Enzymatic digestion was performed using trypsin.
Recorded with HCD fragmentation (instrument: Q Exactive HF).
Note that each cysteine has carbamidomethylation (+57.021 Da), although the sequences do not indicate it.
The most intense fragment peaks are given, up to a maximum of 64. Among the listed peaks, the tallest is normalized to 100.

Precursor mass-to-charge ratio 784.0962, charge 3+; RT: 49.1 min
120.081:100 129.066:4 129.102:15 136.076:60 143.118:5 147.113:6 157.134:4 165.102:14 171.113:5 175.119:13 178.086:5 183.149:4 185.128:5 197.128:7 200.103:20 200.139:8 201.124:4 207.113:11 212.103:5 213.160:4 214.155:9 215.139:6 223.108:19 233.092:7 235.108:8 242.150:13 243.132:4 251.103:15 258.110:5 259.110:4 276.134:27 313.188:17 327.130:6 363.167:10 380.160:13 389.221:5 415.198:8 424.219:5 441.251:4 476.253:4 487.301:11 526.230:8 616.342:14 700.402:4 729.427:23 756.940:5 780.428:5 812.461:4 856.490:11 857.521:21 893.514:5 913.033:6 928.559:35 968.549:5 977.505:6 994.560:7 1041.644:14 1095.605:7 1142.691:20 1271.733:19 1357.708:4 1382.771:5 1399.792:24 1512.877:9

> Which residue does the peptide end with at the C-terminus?
Arginine [R].

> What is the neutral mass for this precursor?
2349.267 Da [(m/z − 1.00728) × 3].

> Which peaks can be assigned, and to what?
120.081: imm F, 136.076: imm Y, 157.134: int(LA-CO), 175.119: y1+, 185.128: int(LA), 197.128: int(TI-H2O), 200.103: int(AQ), 200.139: int(AK), 207.113: int(SF-CO), 214.155: int(QL-CO), 215.139: int(TI), 223.108: a2+, 233.092: b2-H2O+, 235.108: int(SF), 242.150: int(QL), 243.132: int(LE), 251.103: b2+, 258.110: int(QE), 276.134: int(FQ), 313.188: int(QLA), 363.167: int(SFQ), 380.160: b3-H2O+, 389.221: int(FQL), 476.253: int(SFQL), 487.301: y4+, 526.230: b4+, 616.342: y5+, 700.402: y12++, 729.427: y6+, 756.940: y13++, 812.461: y14-NH3++, 856.490: y15++, 857.521: y7+, 913.033: y16++, 928.559: y8+, 968.549: y17-NH3++, 1041.644: y9+, 1142.691: y10+, 1271.733: y11+, 1382.771: y12-NH3+, 1399.792: y12+, 1512.877: y13+

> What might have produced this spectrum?
1) YSFQLAQIQETIAKLEAQLR, probability 99%

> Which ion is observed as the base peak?
Ion: imm F. m/z: 120.081. Corresponds to the immonium ion of phenylalanine.